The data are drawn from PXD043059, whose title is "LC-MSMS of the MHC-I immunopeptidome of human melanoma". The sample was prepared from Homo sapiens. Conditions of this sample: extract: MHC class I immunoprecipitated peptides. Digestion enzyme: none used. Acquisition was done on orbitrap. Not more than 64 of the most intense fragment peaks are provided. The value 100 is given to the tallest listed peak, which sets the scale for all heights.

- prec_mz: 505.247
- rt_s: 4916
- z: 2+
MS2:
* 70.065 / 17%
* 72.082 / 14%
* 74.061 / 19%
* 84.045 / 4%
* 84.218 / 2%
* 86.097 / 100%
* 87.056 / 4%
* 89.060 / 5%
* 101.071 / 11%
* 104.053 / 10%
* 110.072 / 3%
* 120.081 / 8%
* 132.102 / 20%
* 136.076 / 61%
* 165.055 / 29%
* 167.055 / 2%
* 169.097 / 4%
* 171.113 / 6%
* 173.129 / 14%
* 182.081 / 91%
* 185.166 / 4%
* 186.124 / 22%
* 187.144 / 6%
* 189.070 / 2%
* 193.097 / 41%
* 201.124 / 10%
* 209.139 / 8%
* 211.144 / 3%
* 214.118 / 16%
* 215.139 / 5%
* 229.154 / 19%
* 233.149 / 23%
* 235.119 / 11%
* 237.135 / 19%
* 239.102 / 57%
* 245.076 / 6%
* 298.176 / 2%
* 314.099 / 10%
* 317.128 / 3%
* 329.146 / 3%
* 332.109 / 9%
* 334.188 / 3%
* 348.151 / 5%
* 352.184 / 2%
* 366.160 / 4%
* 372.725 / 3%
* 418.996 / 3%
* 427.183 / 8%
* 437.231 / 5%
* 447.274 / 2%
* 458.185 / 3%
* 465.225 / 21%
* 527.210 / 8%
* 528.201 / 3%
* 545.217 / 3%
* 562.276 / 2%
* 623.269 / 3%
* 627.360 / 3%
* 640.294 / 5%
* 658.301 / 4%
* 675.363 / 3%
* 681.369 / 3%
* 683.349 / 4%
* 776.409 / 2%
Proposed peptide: NVDESLLGY
Probability correct: 99%
Mods: none; Calculated mass: 1008.4764 Da; Share of listed intensity explained: 56%; Bonds covered: 7 of 8; Protein match: Glutamine-dependent NAD(+) synthetase (NADSYN1, Q6IA69); Residues: 517-525; Species: Homo sapiens; Observed mass: 1008.479 Da
Peaks accounted for: 72.082 immonium V, 84.045 immonium E-18, 86.097 immonium L/I, 87.056 a1, 136.076 immonium Y, 171.113 int LG, 173.129 int SL-28, 182.081 y1, 186.124 a2, 201.124 int SL, 214.118 b2, 239.102 y2, 245.076 int DE, 314.099 int DES-18, 329.146 b3, 332.109 int DES, 352.184 y3, 458.185 b4, 527.210 b5-18, 528.201 b5-17, 545.217 b5, 640.294 b6-18, 658.301 b6